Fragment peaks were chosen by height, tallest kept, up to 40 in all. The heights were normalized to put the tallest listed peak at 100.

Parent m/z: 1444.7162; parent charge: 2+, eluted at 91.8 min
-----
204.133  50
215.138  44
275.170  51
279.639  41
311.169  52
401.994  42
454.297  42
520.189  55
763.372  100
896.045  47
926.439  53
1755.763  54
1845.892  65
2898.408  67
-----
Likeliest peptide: LTNVTDGTEITDSLELFLYC[+57.0215]NTIAGK
Reliability: 60%
Annotation:
  763.37 y7
  926.44 y8
  311.17 b3-H2O
  275.17 y3
  204.13 y2
  215.14 b2

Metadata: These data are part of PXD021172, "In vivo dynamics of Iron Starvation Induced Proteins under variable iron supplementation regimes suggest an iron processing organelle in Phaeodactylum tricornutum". The biological source of the sample is Phaeodactylum tricornutum. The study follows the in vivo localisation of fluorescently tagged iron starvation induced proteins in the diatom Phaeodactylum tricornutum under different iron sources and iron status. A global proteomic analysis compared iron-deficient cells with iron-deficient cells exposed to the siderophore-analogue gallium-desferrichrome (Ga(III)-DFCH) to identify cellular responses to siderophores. Sample conditions: material: cells. The peptides result from digestion with trypsin. Instrument of acquisition: Q Exactive Plus.